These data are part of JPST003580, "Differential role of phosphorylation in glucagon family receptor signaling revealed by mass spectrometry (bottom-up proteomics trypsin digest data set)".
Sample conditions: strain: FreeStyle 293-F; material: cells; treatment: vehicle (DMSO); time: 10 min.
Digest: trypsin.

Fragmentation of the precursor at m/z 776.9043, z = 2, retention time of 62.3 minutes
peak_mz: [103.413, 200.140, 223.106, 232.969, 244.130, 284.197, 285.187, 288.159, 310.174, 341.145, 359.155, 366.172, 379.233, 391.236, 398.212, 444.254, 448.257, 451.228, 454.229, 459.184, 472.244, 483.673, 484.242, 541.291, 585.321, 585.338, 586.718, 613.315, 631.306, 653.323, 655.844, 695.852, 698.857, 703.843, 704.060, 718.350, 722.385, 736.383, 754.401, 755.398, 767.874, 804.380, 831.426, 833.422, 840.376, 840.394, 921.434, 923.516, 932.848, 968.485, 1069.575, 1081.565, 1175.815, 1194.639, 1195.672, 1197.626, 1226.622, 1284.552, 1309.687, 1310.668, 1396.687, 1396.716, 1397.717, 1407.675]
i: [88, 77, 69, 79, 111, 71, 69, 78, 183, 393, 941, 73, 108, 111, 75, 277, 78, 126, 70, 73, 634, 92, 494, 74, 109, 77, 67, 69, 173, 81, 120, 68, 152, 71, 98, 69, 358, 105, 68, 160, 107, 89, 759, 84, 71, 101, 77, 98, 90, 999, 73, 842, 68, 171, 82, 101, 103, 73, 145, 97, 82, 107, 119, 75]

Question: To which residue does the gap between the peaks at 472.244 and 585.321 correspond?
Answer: With a residue mass of 113.084, leucine or isoleucine (L/I) matches the gap of 113.077.

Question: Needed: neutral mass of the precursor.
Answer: 1551.794 Da, the result of (m/z minus 1.00728) times 2.

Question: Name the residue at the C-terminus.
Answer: Lysine, written K.

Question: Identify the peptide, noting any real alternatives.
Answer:
1) (cam)-VSDILHSIFSSYK	0.85
2) other	0.15

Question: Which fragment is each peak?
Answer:
310.174  y2
484.242  y4
631.306  y5
831.426  y7
968.485  y8
1081.565  y9
541.291  y9 2+
1194.639  y10
1309.687  y11
1396.716  y12
698.857  y12 2+
244.130  b2
359.155  b3
472.244  b4
585.321  b5
722.385  b6
1069.575  b9
703.843  b12 2+
341.145  b3-H2O
454.229  b4-H2O
613.315  b11-H2O 2+
1397.717  y12 isotope

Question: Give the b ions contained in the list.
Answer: b2, b3, b4, b5, b6, b9 and b12.